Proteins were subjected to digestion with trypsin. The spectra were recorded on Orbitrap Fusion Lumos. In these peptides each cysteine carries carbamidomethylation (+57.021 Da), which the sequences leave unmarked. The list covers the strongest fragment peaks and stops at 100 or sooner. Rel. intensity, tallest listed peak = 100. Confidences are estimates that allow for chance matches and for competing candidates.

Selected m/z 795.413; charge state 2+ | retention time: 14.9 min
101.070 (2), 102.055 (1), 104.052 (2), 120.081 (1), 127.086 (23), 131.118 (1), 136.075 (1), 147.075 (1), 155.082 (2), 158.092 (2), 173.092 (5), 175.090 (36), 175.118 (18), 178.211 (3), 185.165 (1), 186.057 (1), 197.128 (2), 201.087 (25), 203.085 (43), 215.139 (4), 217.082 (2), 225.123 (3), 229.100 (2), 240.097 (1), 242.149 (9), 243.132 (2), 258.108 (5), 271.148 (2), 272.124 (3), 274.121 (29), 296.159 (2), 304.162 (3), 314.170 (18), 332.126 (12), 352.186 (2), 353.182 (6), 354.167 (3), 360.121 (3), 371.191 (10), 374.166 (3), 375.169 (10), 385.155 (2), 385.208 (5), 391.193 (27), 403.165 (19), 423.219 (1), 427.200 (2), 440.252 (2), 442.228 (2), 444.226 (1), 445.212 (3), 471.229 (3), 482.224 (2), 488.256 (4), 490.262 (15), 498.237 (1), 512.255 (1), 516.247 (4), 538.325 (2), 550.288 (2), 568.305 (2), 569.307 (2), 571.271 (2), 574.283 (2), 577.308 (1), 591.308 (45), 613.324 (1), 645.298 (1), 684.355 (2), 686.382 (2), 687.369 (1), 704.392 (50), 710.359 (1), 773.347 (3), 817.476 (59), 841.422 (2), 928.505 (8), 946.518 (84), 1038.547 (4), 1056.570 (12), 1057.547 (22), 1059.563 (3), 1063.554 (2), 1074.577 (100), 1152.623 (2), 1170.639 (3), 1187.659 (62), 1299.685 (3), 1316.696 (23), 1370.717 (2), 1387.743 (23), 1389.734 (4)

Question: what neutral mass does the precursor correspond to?
Evaluating 2 × (m/z − 1.00728) gives 1588.811 Da.

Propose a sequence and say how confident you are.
{"AMAELQELLTVSER": "99%"}

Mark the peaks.
y1 175.118, y2 304.162, y3 391.193, y4 490.262, y5 591.308, y6 704.392, y7 817.476, y8 946.518, y9 1074.577, y10 1187.659, y11 1316.696, y12 1387.743, b2 203.085, b3 274.121, b4 403.165, b5 516.247, b7 773.347, y1-NH3 158.092, y3-NH3 374.166, y5-NH3 574.283, y6-H2O 686.382, y6-NH3 687.369, y8-H2O 928.505, y9-H2O 1056.570, y9-NH3 1057.547, y10-NH3 1170.639, y11-NH3 1299.685, y12-NH3 1370.717, b4-H2O 385.155, b5-H2O 498.237, a2 175.090, a4 375.169, a5 488.256, int. AE-CO 173.092, int. LT-H2O 197.128, int. AE 201.087, int. LT 215.139, int. SE 217.082, int. EL-H2O 225.123, int. QE-H2O 240.097, int. LQ 242.149, int. EL 243.132, int. QE 258.108, int. AEL-H2O 296.159, int. AEL 314.170, int. MAE 332.126, int. ELQ-H2O 353.182, int. ELQ 371.191, int. AELQ 442.228, int. MAEL 445.212, immonium Q 101.070, immonium E 102.055, immonium M 104.052

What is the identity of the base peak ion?
m/z 1074.577 is labelled y9, which refers to the last 9 residues (QELLTVSER), charge 1+.